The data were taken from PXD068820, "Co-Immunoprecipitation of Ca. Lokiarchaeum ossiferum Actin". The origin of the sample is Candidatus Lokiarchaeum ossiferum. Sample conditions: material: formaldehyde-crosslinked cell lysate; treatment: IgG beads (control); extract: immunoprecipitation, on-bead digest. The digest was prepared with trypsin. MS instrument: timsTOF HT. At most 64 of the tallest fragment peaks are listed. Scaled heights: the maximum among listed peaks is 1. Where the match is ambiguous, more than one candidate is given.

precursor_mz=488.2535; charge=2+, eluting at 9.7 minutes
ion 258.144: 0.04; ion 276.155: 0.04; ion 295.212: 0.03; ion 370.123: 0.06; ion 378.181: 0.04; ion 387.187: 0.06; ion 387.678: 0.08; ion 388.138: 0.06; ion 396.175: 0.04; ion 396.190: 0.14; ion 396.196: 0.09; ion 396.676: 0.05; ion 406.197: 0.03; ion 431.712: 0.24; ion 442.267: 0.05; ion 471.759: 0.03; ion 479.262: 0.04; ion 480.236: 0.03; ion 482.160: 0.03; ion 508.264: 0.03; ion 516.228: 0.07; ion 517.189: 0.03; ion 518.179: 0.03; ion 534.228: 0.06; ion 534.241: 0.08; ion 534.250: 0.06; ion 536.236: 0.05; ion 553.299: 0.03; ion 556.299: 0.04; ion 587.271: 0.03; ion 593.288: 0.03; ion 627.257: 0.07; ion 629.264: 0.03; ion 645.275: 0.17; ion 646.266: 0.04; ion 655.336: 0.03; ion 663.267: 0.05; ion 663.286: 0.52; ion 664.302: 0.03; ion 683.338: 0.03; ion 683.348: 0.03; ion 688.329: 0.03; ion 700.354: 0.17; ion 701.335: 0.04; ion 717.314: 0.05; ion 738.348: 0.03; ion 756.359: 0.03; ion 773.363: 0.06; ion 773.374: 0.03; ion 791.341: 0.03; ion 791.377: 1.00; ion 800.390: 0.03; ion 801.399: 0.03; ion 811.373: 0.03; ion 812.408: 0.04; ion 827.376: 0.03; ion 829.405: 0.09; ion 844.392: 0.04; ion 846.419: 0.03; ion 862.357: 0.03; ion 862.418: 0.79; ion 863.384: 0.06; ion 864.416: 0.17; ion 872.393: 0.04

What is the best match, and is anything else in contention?
LAKEEEEK
Estimated probability: 99%

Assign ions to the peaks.
276.155 (y2+), 534.241 (y4+), 663.286 (y5+), 791.377 (y6+), 396.190 (y6++), 862.418 (y7+), 431.712 (y7++), 442.267 (b4+), 700.354 (b6+), 829.405 (b7+), 258.144 (y2-H2O+), 387.187 (y3-H2O+), 516.228 (y4-H2O+), 645.275 (y5-H2O+), 646.266 (y5-NH3+), 773.363 (y6-H2O+), 387.678 (y6-NH3++), 295.212 (b3-H2O+), 553.299 (b5-H2O+), 406.197 (b7-H2O++), 801.399 (a7+), 370.123 (int(EEE-H2O)), 388.138 (int(EEE))

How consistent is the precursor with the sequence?
Against the calculated m/z of 488.2533, the error is +0.4 ppm.

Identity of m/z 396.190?
m/z 396.190 corresponds to y6++, i.e. the last 6 residues (KEEEEK), charge 2+.